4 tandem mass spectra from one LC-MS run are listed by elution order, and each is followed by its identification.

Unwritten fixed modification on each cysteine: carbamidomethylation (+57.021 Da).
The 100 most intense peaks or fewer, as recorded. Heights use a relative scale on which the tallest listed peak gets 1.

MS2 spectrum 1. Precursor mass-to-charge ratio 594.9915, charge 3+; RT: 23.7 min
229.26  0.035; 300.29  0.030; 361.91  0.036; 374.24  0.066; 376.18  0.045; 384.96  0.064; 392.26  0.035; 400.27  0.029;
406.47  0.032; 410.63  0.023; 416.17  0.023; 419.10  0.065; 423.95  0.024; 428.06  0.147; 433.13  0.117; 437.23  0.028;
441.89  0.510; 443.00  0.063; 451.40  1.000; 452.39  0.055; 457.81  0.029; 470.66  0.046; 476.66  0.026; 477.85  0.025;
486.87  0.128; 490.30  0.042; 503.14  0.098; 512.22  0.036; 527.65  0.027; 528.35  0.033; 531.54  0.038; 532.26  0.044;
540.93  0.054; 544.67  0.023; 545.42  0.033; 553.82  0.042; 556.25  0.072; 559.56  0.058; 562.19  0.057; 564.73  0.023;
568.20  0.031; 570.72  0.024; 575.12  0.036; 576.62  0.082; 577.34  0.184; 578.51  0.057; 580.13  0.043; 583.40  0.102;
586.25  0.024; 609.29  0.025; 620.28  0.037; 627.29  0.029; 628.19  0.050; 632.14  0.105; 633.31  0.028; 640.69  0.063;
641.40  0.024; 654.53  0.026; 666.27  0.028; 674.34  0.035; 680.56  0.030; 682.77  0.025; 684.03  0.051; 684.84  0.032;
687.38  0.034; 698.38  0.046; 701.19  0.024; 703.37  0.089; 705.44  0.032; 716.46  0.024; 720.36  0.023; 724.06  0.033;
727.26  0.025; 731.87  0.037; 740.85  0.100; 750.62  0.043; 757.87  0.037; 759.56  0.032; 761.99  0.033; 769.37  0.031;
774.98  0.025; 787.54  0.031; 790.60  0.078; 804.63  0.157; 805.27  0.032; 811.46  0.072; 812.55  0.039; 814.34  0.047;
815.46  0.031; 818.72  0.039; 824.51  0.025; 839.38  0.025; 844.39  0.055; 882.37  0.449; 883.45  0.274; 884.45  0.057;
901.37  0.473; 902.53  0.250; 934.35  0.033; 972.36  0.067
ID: RKNLDLAAPTAEEAQR
How sure: very high
Taxon: Homo sapiens; Stretches of unproven order: R1-L4, D5-A7, P9-T10, A14-R16
Annotated peaks: 374.24 y3+, 433.13 b8-H2O++ or b8-NH3++, 441.89 b8++, 451.40 y8++, 486.87 y9++, 503.14 y4+, 512.22 b4+, 576.62 b11++, 632.14 y5+, 633.31 y5+ iso1, 703.37 y6+, 740.85 b14++ or y14-H2O++, 811.46 b7+, 812.55 b7+ iso1, 882.37 b8+, 883.45 b8+ iso1, 901.37 y8+, 902.53 y8+ iso1, 972.36 y9+

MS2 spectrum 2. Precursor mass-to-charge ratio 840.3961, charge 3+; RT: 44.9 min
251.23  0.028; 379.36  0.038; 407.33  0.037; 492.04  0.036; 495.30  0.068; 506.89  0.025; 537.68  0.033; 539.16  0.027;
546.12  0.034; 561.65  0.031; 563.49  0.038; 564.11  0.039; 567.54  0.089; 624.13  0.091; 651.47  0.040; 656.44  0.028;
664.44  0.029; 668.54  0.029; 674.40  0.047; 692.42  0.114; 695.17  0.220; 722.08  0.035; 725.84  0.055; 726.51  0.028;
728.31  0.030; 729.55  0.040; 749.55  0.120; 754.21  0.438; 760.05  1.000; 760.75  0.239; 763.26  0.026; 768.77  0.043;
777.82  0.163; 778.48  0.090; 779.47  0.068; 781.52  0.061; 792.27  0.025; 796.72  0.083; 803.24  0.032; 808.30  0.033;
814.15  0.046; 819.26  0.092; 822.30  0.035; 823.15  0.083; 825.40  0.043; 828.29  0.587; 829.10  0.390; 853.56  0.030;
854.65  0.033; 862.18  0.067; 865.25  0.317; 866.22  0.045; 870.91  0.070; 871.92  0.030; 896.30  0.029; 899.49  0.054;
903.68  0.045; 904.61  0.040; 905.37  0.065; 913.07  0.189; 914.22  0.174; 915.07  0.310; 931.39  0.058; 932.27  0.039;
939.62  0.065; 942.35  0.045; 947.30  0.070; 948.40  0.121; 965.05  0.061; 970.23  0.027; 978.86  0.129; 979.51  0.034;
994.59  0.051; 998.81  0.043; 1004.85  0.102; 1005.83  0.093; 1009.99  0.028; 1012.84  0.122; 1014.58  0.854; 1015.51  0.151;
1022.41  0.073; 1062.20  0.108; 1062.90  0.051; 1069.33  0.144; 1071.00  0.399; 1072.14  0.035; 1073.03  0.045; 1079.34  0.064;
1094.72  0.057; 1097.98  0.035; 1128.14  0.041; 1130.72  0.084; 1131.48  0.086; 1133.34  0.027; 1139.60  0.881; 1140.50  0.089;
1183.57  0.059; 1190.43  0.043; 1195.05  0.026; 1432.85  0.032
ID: LQHLAESWGGKENGFGLAECCR
How sure: very high
Taxon: Homo sapiens; Stretches of unproven order: L1-Q2, G10-E12, C20-R22
Annotated peaks: 624.13 y4+, 692.42 b6+, 695.17 y5+, 725.84 b13++, 749.55 y13++, 754.21 b14++, 760.05 y20+++, 777.82 y14++, 808.30 y6+, 819.26 b15-H2O++ or b15-NH3++, 828.29 b15++, 865.25 y7+, 866.22 y7+ iso1, 870.91 y15++, 913.07 b17++, 948.40 b18++ or b8-NH3+, 978.86 y17++, 1012.84 b19++, 1014.58 y18++, 1022.41 b9+, 1069.33 y9+, 1071.00 y19++, 1139.60 y20++, 1183.57 y10+

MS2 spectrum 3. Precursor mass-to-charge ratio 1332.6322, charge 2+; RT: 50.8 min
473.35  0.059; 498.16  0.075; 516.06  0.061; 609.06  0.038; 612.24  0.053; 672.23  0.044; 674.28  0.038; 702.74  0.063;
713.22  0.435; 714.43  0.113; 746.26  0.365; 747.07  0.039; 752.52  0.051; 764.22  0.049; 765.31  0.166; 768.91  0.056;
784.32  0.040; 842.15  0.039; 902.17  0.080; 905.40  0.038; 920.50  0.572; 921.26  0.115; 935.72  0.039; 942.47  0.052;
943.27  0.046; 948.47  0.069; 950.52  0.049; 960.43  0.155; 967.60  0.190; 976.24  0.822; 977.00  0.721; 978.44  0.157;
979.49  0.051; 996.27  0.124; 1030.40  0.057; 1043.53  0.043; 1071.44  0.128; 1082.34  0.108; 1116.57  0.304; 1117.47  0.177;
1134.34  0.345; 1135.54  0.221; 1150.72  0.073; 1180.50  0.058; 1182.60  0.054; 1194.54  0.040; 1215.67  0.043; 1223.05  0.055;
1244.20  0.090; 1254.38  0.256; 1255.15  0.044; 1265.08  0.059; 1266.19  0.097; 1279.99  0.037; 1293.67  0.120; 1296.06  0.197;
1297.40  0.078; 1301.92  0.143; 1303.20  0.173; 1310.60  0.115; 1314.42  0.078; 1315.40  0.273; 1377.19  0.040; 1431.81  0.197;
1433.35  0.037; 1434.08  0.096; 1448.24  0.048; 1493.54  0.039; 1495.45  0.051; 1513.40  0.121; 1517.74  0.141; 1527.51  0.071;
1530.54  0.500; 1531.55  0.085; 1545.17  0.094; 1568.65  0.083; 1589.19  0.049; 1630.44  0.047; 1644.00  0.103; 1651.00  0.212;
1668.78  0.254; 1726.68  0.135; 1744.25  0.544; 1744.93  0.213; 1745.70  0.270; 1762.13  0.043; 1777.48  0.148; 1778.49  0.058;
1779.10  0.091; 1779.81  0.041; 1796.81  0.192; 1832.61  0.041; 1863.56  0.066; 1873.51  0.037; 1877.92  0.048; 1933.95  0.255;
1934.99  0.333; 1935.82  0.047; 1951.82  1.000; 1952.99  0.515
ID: VTYHPDGPEGQAYDVDFTPPFRR
How sure: high
Taxon: Homo sapiens; Stretches of unproven order: V1-H4, P5-D6, G7-E9, G10-D14, V15-D16, F17-T18, P19-R23
Annotated peaks: 672.23 y5+, 713.22 b6+, 920.50 y7+, 967.60 y17-H2O++, 976.24 y17++, 978.44 b9-H2O+, 979.49 b9-H2O+ iso1, 996.27 b9+, 1082.34 y19++, 1116.57 y9-H2O+, 1117.47 y9-H2O+ iso1, 1134.34 y9+, 1513.40 b14-NH3+, 1530.54 b14+, 1531.55 b14+ iso1, 1668.78 y14+, 1726.68 b16-H2O+, 1779.81 y15-H2O+, 1877.92 y16-NH3+, 1951.82 y17+, 1952.99 y17+ iso1

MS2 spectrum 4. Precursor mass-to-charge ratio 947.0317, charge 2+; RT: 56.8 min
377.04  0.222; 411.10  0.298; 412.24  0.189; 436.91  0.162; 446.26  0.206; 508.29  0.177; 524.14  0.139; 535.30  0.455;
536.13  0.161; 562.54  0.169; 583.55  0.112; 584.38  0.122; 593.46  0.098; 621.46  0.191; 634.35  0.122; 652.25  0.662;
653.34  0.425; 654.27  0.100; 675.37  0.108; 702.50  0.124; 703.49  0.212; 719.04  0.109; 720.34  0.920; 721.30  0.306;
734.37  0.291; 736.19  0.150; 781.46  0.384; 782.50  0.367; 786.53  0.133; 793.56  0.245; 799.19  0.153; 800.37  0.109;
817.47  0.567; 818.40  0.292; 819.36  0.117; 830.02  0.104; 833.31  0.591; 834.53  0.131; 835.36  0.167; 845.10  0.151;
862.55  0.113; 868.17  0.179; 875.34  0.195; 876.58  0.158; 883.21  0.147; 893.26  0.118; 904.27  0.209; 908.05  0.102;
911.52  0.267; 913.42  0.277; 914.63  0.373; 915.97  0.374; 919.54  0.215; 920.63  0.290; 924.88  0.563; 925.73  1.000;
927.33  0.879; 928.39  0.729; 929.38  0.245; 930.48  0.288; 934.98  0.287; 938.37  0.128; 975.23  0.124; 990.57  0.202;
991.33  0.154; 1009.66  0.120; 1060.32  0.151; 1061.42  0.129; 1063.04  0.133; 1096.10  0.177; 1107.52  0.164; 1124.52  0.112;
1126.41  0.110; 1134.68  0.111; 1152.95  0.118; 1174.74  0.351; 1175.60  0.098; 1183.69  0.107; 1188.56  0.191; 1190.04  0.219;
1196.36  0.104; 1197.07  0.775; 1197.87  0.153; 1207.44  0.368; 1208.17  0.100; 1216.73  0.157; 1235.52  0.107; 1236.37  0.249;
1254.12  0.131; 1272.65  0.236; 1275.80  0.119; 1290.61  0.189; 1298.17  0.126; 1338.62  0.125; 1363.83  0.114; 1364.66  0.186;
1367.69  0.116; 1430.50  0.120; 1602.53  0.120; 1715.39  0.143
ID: HEQILVLDPPTDLKFK
How sure: high
Taxon: Homo sapiens; Stretches of unproven order: H1-I4, D8-D12, L13-K16
Annotated peaks: 377.04 b3-H2O+, 508.29 b4+, 535.30 y4+, 536.13 y4+ iso1, 621.46 b5+, 720.34 b6+, 721.30 b6+ iso1, 734.37 y6-NH3+, 833.31 b7+, 930.48 b8-H2O+, 1060.32 y9+, 1124.52 b10-H2O+, 1272.65 y11+

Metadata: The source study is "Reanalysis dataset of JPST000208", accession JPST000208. Organism: Homo sapiens. Conditions of this sample: material: cultured cells; health: colorectal cancer; mixed cell lines: SW480 (non-metastatic) and SW620 (metastatic). Protease used: trypsin. Which instrument? LTQ Orbitrap Velos. Fragment masses are of low resolution, good to about 0.5 m/z.